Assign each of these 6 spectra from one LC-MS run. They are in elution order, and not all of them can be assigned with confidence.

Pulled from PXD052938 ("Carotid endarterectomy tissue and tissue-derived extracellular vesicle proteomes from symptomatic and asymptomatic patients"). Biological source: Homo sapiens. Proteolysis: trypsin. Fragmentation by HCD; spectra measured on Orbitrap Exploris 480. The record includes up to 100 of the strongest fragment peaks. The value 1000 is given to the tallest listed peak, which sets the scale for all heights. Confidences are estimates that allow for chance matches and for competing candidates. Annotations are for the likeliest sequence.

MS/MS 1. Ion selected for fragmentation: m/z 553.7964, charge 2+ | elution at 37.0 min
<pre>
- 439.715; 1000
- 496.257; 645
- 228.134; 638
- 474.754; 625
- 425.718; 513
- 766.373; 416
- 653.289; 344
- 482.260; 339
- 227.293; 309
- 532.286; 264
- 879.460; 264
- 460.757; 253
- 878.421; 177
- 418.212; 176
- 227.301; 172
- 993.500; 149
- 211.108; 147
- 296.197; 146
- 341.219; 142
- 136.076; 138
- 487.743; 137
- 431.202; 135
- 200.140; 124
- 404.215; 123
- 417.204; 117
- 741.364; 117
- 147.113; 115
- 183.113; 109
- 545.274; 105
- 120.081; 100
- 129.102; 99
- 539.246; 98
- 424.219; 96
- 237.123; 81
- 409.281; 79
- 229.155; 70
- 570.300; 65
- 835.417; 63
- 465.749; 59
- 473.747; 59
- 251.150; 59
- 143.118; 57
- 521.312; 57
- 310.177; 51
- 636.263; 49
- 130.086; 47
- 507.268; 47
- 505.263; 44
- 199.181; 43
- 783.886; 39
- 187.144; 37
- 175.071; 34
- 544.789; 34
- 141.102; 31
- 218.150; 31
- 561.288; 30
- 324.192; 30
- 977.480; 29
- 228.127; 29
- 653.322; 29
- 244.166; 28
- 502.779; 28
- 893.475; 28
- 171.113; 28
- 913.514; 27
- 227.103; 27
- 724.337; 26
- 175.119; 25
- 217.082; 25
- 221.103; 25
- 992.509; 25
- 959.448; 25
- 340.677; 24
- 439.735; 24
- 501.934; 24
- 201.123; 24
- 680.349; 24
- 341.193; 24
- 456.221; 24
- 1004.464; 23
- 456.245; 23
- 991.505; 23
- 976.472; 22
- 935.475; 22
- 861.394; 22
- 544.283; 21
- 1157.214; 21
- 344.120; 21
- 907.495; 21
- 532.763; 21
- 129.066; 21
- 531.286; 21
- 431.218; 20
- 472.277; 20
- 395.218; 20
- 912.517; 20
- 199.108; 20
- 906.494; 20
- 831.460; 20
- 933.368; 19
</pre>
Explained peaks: 228.134 = b2, 766.373 = y6, 653.289 = y5, 879.460 = y7, 993.500 = y8, 211.108 = b2-NH3, 341.219 = b3, 136.076 = imm Y, 200.140 = a2, 147.113 = y1, 129.102 = y1-H2O, 539.246 = y4, 424.219 = y3, 310.177 = y2, 636.263 = y5-NH3, 130.086 = y1-NH3, 544.789 = precursor-H2O^2, 324.192 = b3-NH3, 456.245 = ILNN[Deamidated] internal, 976.472 = y8-NH3, 344.120 = NN[Deamidated]N internal
Proposed peptide: LNILNN[Deamidated]NYK
Chance of being right: 95%
Close rivals: none in contention
Mods: deamidation on N6 | Calculated monoisotopic mass: 1105.5768 Da | Explained intensity: 29% | Cleavages seen: 8 of 8 | Protein match: Apolipoprotein L1 (APOL1, O14791) | Location: 382-390 | Measured neutral mass: 1105.578 Da

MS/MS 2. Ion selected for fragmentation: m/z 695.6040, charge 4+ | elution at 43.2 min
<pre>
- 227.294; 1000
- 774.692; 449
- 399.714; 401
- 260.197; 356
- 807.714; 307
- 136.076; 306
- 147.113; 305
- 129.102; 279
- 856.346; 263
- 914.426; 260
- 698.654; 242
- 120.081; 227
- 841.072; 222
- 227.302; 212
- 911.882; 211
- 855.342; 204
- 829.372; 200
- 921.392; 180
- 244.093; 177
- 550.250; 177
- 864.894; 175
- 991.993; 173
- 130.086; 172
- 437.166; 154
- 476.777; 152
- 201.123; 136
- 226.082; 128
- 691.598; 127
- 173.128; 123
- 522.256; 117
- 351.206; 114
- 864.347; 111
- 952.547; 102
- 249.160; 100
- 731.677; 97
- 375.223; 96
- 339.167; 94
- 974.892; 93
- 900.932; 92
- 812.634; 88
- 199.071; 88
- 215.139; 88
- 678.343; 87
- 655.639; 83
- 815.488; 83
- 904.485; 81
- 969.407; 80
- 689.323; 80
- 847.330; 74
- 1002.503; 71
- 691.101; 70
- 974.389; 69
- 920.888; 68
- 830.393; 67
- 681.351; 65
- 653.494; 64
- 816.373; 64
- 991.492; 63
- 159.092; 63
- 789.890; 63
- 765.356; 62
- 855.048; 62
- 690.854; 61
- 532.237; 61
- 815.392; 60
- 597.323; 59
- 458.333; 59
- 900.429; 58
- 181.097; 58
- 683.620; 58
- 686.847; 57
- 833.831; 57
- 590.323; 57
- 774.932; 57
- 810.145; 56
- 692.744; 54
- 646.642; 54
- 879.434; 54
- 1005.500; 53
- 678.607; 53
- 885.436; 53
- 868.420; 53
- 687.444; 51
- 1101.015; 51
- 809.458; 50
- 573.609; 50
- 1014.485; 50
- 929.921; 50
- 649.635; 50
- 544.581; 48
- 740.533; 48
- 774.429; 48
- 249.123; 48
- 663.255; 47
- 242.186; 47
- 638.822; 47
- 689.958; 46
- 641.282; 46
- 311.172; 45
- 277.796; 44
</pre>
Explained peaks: 774.692 = b21^3, 399.714 = b7^2, 260.197 = y2, 807.714 = b22^3, 147.113 = y1, 129.102 = y1-H2O, 914.426 = b17^2, 698.654 = b19^3, 120.081 = b2-NH3^2, 829.372 = b15^2, 244.093 = EGG internal, 864.894 = b16^2, 130.086 = y1-NH3, 476.777 = y8^2, 226.082 = EGG-H2O internal, 351.206 = y9^3, 952.547 = y8, 731.677 = b20^3, 655.639 = b18^3, 815.488 = y7, 691.101 = precursor-H2O^4, 991.492 = y18^2, 458.333 = y4, 242.186 = y2-H2O
Proposed peptide: VRVGDRN[Deamidated]TEQEEGGEAVHEVEVVIK
Chance of being right: 85%
Close rivals: none in contention
Mods: deamidation on N7 | Calculated monoisotopic mass: 2778.3784 Da | Explained intensity: 38% | Cleavages seen: 11 of 24 | Protein match: Coagulation factor X (F10, P00742) | Location: 286-310 | Measured neutral mass: 2778.387 Da

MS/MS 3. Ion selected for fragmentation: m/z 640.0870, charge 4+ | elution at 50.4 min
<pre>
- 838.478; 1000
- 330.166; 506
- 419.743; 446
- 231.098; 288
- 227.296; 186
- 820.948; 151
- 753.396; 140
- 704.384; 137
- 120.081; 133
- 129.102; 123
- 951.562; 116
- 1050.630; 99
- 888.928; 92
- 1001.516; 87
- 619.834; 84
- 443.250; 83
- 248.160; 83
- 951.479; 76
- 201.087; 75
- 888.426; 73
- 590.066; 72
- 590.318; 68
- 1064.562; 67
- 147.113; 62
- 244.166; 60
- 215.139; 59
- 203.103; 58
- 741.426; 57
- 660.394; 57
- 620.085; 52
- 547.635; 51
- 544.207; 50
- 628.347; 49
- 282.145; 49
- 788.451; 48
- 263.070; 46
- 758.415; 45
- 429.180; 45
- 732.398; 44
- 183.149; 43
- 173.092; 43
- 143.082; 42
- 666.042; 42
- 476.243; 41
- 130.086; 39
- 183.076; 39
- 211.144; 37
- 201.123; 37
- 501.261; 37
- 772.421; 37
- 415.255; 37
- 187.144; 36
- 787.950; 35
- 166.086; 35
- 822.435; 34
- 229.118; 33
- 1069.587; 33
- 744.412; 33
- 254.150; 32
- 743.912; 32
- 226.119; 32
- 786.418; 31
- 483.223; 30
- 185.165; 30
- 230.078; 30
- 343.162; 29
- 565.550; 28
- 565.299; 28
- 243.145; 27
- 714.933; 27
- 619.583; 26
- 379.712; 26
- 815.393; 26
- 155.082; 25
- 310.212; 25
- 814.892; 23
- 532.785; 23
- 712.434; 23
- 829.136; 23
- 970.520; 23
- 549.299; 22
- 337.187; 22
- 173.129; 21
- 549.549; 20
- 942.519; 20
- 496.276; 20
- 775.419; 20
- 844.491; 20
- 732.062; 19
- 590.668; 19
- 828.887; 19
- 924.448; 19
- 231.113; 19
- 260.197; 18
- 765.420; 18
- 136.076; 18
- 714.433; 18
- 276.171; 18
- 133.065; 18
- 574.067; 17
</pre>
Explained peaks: 820.948 = y15^2, 753.396 = y20^3, 704.384 = y19^3, 120.081 = imm F, 129.102 = y1-H2O, 1001.516 = y9, 248.160 = y2, 201.087 = b2, 590.066 = y21^4, 590.318 = y21^4+i, 147.113 = y1, 660.394 = y6, 547.635 = y15^3, 544.207 = b5-H2O, 628.347 = y17^3, 282.145 = b3-H2O, 429.180 = b4-H2O, 173.092 = a2, 666.042 = y18^3, 130.086 = y1-NH3, 183.076 = b2-H2O, 501.261 = y9^2, 772.421 = y14^2, 744.412 = y13^2+i, 743.912 = y13^2, 786.418 = y21^3, 343.162 = DIN internal, 565.550 = y20^4+i, 565.299 = y20^4, 496.276 = y13^3, 775.419 = y7
Proposed peptide: EAVM[Oxidation]DINKPGPLFKPEN[Deamidated]GLLETK
Chance of being right: 98%
Close rivals: none in contention
Mods: oxidation on M4 and deamidation on N17 | Calculated monoisotopic mass: 2556.3145 Da | Explained intensity: 28% | Cleavages seen: 13 of 22 | Protein match: Vitamin K-dependent protein S (PROS1, P07225) | Location: 402-424 | Measured neutral mass: 2556.319 Da

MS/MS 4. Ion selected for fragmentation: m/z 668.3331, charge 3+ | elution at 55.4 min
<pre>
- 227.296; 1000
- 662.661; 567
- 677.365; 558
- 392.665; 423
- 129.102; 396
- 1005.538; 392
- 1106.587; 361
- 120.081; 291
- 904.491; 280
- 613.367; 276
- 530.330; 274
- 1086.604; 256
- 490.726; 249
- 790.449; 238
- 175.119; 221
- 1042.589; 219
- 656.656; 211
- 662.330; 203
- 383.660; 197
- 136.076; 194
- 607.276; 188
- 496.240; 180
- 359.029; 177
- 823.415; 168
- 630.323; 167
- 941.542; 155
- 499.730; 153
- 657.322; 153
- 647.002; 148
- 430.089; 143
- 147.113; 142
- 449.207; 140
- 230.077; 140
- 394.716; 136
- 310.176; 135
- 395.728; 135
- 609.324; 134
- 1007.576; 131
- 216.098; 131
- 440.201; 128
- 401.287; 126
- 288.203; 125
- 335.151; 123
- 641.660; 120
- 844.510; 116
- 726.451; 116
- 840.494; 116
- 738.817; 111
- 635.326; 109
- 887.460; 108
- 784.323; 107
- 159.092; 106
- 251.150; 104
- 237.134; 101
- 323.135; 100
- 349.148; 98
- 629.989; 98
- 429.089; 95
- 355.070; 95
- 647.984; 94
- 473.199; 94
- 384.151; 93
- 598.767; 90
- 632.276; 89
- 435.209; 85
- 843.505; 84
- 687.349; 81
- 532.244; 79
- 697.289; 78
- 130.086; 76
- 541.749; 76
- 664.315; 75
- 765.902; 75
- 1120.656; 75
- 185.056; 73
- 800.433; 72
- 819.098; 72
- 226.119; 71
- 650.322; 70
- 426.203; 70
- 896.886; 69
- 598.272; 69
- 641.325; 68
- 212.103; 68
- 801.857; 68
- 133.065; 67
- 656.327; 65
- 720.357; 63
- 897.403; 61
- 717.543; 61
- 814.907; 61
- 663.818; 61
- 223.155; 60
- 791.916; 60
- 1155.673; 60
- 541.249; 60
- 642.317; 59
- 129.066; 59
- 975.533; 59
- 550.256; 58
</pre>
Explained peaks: 662.661 = precursor-NH3^3, 677.365 = y5, 392.665 = b7^2, 1005.538 = y8, 1106.587 = y9, 904.491 = y7, 613.367 = y5-CH4SO, 530.330 = y4, 490.726 = b9-H2O^2, 790.449 = y6, 175.119 = y1, 1042.589 = y9-CH4SO, 662.330 = precursor-H2O^3, 383.660 = b7-H2O^2, 607.276 = b11^2, 823.415 = y14^2, 630.323 = y16^3, 941.542 = y8-CH4SO, 499.730 = b9^2, 647.002 = precursor-CH4SO^3, 449.207 = b8^2, 230.077 = b2, 395.728 = y6^2, 216.098 = TN internal, 440.201 = b8-H2O^2, 401.287 = y3, 288.203 = y2, 726.451 = y6-CH4SO, 840.494 = y7-CH4SO, 887.460 = y15^2, 784.323 = b7, 349.148 = b6^2, 473.199 = b4, 384.151 = b7-NH3^2, 598.767 = b11-NH3^2, 697.289 = b6, 541.749 = b10-H2O^2+i, 664.315 = b12^2+i, 765.902 = y13^2, 598.272 = b11-H2O^2, 801.857 = b14^2, 897.403 = b8, 814.907 = y14-NH3^2, 663.818 = b12^2, 1155.673 = y10-CH4SO, 541.249 = b10-H2O^2, 550.256 = b10^2
Proposed peptide: NN[Deamidated]KDSHSLTTNIM[Oxidation]EILR
Chance of being right: 65%
Close rivals: N[Deamidated]NKDSHSLTTNIM[Oxidation]EILR 30%
Same sequence; the site is what is uncertain.
Protein match: Fibrinogen alpha chain (FGA, P02671) | Location: 98-114 | Measured neutral mass: 2001.977 Da

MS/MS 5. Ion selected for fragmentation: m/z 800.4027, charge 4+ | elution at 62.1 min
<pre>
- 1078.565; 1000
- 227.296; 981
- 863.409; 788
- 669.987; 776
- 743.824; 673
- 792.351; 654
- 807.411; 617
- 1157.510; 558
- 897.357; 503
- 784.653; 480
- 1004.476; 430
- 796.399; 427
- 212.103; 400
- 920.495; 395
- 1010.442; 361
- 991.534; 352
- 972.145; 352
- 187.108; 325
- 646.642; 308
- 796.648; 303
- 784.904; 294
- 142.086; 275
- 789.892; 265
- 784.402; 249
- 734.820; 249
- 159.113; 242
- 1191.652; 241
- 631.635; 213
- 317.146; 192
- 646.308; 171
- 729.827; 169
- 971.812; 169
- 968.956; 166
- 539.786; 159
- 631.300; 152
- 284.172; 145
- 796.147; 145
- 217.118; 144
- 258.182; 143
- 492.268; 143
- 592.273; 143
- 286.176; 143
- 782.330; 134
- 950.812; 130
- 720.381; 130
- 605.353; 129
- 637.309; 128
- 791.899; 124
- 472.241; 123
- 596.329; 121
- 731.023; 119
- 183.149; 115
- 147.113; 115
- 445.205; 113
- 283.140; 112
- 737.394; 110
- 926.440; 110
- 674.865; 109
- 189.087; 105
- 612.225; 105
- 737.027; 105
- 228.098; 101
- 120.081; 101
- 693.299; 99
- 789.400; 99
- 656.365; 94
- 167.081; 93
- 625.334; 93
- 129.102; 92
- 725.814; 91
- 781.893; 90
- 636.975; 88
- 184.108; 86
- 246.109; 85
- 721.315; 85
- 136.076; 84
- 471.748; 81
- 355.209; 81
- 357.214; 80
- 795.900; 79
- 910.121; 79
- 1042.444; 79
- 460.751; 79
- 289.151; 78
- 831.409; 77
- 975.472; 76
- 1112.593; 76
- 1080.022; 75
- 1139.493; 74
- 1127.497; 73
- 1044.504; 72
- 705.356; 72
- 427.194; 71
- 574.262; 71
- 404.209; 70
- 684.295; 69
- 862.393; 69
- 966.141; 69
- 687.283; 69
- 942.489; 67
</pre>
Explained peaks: 1078.565 = y10, 863.409 = b16^2, 669.987 = b19^3, 807.411 = y7, 784.653 = precursor-CH4SO^4+i, 1004.476 = b19^2, 796.399 = precursor-NH3^4+i, 212.103 = PN internal, 920.495 = y8, 991.534 = y9, 972.145 = y28^3+i, 646.642 = b18^3+i, 796.648 = precursor-NH3^4+2i, 784.904 = precursor-CH4SO^4+2i, 789.892 = b15^2, 784.402 = precursor-CH4SO^4, 159.113 = a1, 1191.652 = y11, 646.308 = b18^3, 971.812 = y28^3, 968.956 = b18^2, 539.786 = y10^2, 284.172 = y2, 796.147 = precursor-NH3^4, 258.182 = a2, 492.268 = y4, 286.176 = b2, 720.381 = y6, 605.353 = y5, 472.241 = b4, 596.329 = y11^2, 147.113 = y1, 283.140 = PNA internal, 737.394 = y14^2, 674.865 = b13^2, 789.400 = y7-H2O, 656.365 = b6, 625.334 = b12^2, 129.102 = y1-H2O, 184.108 = PN-CO internal, 471.748 = b9^2, 355.209 = y3, 357.214 = b3, 795.900 = precursor-H2O^4, 460.751 = y8^2, 975.472 = y18^2, 1112.593 = b11, 404.209 = y7^2, 942.489 = b9
Proposed peptide: K[Carboxymethyl]VADALTNAVAHVDDM[Oxidation]PNALSALSDLHAHK
Chance of being right: 75%
Close rivals: none in contention
Measured neutral mass: 3197.582 Da

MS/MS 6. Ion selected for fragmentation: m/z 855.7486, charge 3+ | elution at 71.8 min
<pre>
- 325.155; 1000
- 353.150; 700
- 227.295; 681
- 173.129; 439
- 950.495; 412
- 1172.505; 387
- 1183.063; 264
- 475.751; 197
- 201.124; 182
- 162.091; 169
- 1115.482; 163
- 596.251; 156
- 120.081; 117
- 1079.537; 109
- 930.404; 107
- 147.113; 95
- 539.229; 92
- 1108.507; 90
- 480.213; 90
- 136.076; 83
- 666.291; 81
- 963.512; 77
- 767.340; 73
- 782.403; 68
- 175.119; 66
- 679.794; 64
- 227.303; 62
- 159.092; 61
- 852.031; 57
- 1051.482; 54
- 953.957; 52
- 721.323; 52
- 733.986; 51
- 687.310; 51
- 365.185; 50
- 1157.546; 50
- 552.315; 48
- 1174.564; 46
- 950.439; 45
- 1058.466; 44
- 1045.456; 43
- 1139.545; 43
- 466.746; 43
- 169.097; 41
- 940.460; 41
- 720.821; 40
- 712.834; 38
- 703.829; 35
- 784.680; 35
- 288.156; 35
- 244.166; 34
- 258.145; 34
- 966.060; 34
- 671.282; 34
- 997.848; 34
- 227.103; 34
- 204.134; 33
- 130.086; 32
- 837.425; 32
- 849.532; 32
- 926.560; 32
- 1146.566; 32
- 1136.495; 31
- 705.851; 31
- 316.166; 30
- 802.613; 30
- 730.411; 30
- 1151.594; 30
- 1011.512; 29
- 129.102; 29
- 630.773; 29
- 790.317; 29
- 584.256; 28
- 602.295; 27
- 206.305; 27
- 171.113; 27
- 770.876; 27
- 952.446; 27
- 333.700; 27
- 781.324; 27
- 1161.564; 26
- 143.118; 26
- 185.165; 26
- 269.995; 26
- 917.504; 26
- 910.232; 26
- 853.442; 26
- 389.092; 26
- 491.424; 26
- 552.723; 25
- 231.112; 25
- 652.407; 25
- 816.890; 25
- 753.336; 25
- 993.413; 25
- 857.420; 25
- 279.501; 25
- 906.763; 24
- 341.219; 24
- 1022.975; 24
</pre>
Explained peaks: 173.129 = a2, 950.495 = y8, 1183.063 = y21^2, 475.751 = y8^2, 201.124 = b2, 1079.537 = y9, 136.076 = imm Y, 782.403 = y6, 175.119 = y1, 953.957 = y16^2, 1157.546 = b11, 552.315 = y4, 1139.545 = y20^2, 466.746 = y8-H2O^2, 288.156 = b3, 853.442 = y7
Proposed peptide: TVSGNTVEYALTDLEPATEYTLR, carrying a sodium ion in place of a proton (+21.982 Da) at an undetermined site
Chance of being right: 40%
Close rivals: none in contention
Measured neutral mass: 2564.224 Da